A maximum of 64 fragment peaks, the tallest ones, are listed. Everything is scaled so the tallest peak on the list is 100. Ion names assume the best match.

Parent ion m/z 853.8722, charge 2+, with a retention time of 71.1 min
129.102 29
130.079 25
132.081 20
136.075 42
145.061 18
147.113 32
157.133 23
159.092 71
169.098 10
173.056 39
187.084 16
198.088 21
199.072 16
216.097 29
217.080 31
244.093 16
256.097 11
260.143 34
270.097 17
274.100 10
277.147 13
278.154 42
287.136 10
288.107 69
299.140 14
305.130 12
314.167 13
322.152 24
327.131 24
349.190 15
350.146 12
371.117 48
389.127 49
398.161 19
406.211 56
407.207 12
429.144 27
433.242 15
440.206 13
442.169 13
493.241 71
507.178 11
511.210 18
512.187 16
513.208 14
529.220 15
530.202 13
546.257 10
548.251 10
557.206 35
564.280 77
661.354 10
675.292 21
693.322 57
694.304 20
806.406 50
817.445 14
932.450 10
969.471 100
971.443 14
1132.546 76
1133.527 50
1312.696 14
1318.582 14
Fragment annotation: 147.113 = y1 +K; 278.154 = y2 +M; 349.190 = y3 +A; 406.211 = y4 +G; 493.241 = y5 +S; 564.280 = y6 +A; 693.322 = y7 +E; 806.406 = y8 +L; 969.471 = y9 +Y; 1132.546 = y10 +Y; 173.056 = b2 +DG; 389.127 = b4 +DT; 129.102 = y1-H2O; 260.143 = y2-H2O; 371.117 = b4-H2O; 557.206 = b5-H2O; 145.061 = a2; 198.088 = internal ASG-H2O; 199.072 = internal DT-H2O; 216.097 = internal ASG; 217.080 = internal DT; 287.136 = internal ASGA; 299.140 = internal YY-CO; 322.152 = internal WY-CO; 327.131 = internal YY; 350.146 = internal WY; 136.075 = imm(Y); 159.092 = imm(W)
Match: DGDTWYYLEASGAMK [99%]
Formula: C76H107N17O26S; Precursor error: +0.3 ppm; Matched intensity: 64%; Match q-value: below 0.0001; Observed mass: 1705.730 Da

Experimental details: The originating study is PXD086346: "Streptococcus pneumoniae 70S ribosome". The sample under study is from Streptococcus pneumoniae TIGR4. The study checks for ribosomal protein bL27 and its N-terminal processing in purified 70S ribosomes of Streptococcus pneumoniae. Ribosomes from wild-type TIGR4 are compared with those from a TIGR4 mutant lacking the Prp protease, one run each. Experimental condition: strain: TIGR4; material: purified 70S ribosome; genotype: wild type; extract: in-gel trypsin digest, three gel slices. Proteolysis: trypsin. MS used: Q Exactive HF.